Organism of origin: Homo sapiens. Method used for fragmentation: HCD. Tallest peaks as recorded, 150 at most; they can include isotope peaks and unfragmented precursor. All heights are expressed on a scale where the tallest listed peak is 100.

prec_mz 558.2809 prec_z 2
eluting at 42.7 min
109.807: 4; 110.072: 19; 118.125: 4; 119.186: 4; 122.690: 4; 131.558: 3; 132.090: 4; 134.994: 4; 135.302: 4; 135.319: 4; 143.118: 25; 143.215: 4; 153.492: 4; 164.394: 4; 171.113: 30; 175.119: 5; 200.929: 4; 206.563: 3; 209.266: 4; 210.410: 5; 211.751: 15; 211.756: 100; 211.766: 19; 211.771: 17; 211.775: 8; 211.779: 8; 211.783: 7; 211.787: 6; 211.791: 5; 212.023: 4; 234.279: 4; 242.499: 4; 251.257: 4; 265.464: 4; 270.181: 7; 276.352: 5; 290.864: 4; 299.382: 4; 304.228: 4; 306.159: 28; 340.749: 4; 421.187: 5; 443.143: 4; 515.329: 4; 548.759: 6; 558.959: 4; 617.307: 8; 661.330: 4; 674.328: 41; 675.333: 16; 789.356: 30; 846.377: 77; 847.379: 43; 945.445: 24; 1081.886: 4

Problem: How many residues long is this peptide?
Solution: Length: 11 residues.

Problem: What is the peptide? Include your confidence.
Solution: GLVGDGPVDMR - 99%

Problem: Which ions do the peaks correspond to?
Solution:
- 143.118: a2
- 171.113: b2
- 175.119: y1
- 270.181: b3
- 306.159: y2
- 421.187: y3
- 617.307: y5
- 674.328: y6
- 675.333: y6 M+1
- 789.356: y7
- 846.377: y8
- 847.379: y8 M+1
- 945.445: y9

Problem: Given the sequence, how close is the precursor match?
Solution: The calculated m/z is 558.2793, so the error is +2.8 ppm.

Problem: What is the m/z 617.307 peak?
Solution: The ion y5 gives the peak at m/z 617.307; it corresponds to the last 5 residues (PVDMR), charge 1+.